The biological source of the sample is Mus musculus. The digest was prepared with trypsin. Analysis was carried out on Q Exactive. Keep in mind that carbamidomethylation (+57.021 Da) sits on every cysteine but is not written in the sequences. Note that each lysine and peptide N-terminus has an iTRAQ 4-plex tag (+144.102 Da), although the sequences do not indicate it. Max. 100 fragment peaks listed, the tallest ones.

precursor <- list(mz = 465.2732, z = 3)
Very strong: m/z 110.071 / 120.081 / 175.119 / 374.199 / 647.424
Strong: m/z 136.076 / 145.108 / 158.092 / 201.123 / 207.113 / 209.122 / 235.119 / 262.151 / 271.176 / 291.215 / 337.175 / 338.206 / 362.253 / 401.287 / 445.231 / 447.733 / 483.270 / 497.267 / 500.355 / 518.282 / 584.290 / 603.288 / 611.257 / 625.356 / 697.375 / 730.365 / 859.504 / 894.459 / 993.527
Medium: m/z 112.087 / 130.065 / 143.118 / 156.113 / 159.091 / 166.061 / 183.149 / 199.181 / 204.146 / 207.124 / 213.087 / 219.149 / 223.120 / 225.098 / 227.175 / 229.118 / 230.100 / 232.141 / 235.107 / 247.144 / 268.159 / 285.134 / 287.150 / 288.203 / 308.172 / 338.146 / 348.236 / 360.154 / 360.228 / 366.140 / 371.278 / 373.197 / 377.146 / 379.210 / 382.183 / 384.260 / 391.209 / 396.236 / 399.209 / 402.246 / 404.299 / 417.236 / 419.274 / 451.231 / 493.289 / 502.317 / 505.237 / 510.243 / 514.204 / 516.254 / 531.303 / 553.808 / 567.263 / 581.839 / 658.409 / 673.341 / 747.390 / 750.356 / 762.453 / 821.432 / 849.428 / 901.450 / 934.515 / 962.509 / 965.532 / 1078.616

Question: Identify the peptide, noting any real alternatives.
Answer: {"SFRPDFVLIR": 0.99}

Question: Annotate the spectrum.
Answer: y1 175.119, y2 288.203, y3 401.287, y4 500.355, y5 647.424, y6 762.453, y7 859.504, y9++ 581.839, b1 232.141, b2 379.210, b3++ 268.159, b5 747.390, b5++ 374.199, b6 894.459, b6++ 447.733, b7 993.527, b7++ 497.267, b8++ 553.808, y1-NH3 158.092, y2-NH3 271.176, y3-NH3 384.260, b3-NH3 518.282, b4-NH3++ 308.172, b5-NH3 730.365, a1 204.146, a7 965.532, LI-CO internal 199.181, PD internal 213.087, FV-CO internal 219.149, LI internal 227.175, FV internal 247.144, PDF internal 360.154, FVL internal 360.228, FRPD internal 516.254, immonium R-NH3 112.087, immonium F 120.081, intact tag 145.108

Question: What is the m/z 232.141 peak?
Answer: mz=232.141; ion=b1; description=the first residue (S), charge 1+

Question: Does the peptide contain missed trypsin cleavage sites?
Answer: The peptide contains none.

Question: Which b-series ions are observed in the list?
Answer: b1, b2, b3, b5, b6, b7 and b8.

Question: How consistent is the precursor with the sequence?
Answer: The calculated m/z comes out at 465.2739, for an error of -1.6 ppm.